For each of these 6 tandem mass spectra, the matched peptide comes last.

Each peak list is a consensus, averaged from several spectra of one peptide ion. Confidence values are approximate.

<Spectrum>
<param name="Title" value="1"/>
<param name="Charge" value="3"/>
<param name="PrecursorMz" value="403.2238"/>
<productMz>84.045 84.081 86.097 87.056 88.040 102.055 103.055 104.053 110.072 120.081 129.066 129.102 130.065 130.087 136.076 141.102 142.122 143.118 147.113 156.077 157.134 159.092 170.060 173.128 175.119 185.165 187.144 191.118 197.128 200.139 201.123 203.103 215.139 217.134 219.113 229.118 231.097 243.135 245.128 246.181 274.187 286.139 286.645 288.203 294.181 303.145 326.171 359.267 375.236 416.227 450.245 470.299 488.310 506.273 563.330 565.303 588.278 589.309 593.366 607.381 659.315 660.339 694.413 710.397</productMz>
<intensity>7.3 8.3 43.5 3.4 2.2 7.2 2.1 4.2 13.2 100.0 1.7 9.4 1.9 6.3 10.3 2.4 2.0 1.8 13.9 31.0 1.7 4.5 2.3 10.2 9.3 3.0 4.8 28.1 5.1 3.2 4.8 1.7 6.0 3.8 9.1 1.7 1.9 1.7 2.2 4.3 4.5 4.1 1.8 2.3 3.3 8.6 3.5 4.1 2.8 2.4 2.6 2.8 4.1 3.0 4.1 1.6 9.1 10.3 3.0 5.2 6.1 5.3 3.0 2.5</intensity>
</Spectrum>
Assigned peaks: 147.113 is y1+; 246.181 is y2+; 359.267 is y3+; 488.310 is y4+; 215.139 is b2+; 129.102 is y1-H2O+; 130.087 is y1-NH3+; 470.299 is y4-H2O+; 197.128 is b2-H2O+; 326.171 is b3-H2O+; 187.144 is a2+; 84.045 is immonium E-H2O; 84.081 is immonium K-NH3; 86.097 is immonium L/I; 87.056 is immonium N; 102.055 is immonium E; 136.076 is immonium Y
Top hit: ITEYNVELVK, confident, 99%

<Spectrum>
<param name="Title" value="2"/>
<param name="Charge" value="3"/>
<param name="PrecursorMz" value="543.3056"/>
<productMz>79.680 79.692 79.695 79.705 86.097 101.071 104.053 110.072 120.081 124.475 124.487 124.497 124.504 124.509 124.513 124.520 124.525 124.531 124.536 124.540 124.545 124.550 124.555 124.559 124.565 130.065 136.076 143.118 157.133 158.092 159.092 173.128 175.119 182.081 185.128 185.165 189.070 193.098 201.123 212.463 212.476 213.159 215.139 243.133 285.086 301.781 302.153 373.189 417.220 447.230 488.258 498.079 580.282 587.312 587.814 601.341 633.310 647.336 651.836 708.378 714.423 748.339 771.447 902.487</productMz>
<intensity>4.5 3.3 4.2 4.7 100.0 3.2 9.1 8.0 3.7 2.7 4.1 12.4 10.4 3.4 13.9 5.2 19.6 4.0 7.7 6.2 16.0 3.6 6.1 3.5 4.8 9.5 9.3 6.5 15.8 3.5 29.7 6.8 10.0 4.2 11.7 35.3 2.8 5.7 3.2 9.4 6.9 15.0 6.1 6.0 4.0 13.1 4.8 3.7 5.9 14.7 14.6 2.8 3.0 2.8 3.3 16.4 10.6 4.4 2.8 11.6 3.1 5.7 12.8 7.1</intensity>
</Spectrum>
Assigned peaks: 175.119 is y1+; 647.336 is y5+; 587.312 is y10++; 651.836 is y11++; 708.378 is y12++; 213.159 is b2+; 158.092 is y1-NH3+; 185.165 is a2+; 86.097 is immonium L/I; 104.053 is immonium M; 587.814 is y10++ isotope
Top hit: IVLEAGIREPMIMR, fairly confident, 90%

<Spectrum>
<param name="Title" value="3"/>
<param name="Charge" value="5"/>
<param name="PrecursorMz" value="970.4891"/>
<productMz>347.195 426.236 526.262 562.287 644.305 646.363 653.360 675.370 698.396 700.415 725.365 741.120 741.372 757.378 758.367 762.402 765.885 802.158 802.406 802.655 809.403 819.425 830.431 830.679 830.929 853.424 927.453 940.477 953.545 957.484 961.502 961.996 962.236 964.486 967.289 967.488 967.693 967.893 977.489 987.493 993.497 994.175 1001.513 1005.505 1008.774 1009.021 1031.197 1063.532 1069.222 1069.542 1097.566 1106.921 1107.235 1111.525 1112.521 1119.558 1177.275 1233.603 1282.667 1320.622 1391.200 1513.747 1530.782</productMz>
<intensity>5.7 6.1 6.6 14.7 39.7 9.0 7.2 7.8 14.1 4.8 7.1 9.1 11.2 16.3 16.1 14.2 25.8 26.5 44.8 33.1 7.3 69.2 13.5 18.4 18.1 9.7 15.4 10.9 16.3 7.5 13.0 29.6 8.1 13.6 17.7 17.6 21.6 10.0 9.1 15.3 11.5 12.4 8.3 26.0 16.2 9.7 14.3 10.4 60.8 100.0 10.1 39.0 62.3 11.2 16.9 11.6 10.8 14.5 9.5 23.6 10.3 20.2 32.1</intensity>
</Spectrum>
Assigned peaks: 347.195 is y3+; 562.287 is y5+; 675.370 is y6+; 762.402 is y7+; 819.425 is y8+; 1005.505 is y9+; 1119.558 is y10+; 1233.603 is y11+; 1320.622 is y12+; 1530.782 is y14+; 765.885 is y14++; 927.453 is b24+++; 993.497 is b26+++; 1031.197 is b27+++; 1069.222 is b28+++; 1106.921 is b29+++; 802.406 is y8-NH3+; 1513.747 is y14-NH3+; 757.378 is y14-NH3++; 426.236 is int(PTIN); 526.262 is int(PLSNN); 1069.542 is b28+++ isotope
Top hit: IYGQAVHFVNTRDDMPEATRVHLEPTINLPLSNNWGSINTEAK, fairly confident, 90%

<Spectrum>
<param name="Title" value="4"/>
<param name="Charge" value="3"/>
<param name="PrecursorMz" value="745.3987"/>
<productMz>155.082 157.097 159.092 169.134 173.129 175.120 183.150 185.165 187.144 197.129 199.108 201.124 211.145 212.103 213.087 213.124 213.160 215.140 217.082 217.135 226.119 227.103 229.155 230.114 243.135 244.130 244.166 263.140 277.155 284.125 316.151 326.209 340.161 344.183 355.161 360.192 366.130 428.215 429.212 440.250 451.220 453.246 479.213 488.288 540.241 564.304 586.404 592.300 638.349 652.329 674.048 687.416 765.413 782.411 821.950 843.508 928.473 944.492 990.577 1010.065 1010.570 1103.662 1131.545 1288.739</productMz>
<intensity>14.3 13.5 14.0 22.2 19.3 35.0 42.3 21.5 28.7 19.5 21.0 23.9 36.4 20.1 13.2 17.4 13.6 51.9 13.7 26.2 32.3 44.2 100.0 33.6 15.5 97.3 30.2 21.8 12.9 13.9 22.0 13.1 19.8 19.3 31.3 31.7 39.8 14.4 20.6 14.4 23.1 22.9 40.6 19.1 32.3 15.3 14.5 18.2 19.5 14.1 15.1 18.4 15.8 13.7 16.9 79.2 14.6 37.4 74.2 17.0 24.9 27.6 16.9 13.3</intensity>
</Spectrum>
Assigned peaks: 175.120 is y1+; 687.416 is y6+; 843.508 is y8+; 990.577 is y9+; 1103.662 is y10+; 1288.739 is y12+; 821.950 is y15++; 201.124 is b2+; 316.151 is b3+; 479.213 is b4+; 592.300 is b5+; 1131.545 is b10+; 173.129 is a2+; 451.220 is a4+; 564.304 is a5+; 355.161 is int(PEQ); 366.130 is int(SDY); 488.288 is int(QLFV); 540.241 is int(PEQGQ)
Top hit: ISDYLPEQGQLFVGNSLVVR, confident, 99%

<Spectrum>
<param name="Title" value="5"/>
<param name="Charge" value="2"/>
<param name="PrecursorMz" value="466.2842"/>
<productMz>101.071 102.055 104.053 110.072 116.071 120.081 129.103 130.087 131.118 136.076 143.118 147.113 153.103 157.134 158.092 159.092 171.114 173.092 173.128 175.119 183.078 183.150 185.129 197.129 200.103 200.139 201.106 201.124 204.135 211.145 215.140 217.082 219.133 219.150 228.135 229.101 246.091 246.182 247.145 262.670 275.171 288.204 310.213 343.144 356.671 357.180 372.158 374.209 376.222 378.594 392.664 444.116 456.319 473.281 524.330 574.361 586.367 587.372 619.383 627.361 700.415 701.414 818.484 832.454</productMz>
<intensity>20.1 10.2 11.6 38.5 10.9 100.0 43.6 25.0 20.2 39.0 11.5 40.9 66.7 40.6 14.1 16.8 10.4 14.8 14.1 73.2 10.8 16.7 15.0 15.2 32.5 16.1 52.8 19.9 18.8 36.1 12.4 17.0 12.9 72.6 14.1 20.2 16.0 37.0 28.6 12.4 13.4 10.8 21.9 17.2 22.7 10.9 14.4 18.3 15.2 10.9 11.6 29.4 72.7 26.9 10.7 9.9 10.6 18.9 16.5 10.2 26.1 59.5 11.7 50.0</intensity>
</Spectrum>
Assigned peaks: 147.113 is y1+; 246.182 is y2+; 456.319 is y4+; 619.383 is y5+; 818.484 is y7+; 185.129 is b2+; 129.103 is y1-H2O+; 130.087 is y1-NH3+; 157.134 is a2+; 101.071 is immonium Q; 136.076 is immonium Y
Top hit: IAQYPLVK, confident, 99%

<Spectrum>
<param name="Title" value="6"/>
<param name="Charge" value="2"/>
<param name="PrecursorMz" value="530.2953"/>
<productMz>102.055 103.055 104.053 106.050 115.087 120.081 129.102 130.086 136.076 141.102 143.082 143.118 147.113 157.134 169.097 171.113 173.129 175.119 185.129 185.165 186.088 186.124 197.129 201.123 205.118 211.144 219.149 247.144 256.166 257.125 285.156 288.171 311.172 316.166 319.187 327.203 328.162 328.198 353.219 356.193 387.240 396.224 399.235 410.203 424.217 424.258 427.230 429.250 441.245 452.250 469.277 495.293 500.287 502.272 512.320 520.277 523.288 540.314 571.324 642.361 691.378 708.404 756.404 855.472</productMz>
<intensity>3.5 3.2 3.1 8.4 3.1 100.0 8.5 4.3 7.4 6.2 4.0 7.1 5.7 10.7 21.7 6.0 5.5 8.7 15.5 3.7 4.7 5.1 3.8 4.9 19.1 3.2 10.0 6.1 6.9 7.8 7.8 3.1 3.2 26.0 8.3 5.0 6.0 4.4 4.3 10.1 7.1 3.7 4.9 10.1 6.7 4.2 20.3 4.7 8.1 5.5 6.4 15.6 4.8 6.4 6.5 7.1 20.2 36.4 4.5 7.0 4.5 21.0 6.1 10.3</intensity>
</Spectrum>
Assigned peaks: 106.050 is y1+; 205.118 is y2+; 520.277 is y5+; 185.129 is b2+; 256.166 is b3+; 327.203 is b4+; 441.245 is b5+; 540.314 is b6+; 708.404 is b8+; 855.472 is b9+; 424.217 is b5-NH3+; 523.288 is b6-NH3+; 691.378 is b8-NH3+; 157.134 is a2+; 512.320 is a6+; 115.087 is int(AA-CO); 141.102 is int(PA-CO); 143.082 is int(AA); 169.097 is int(PA); 186.088 is int(AN); 197.129 is int(VP); 219.149 is int(FV-CO); 247.144 is int(FV); 257.125 is int(AAN); 285.156 is int(ANV); 311.172 is int(NVP); 316.166 is int(PAF); 328.162 is int(AAAN); 356.193 is int(AANV); 120.081 is immonium F
Top hit: IAAANVPAFVS, confident, 99%

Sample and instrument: Sampled organism(s): Escherichia coli. The spectra were recorded with HCD fragmentation.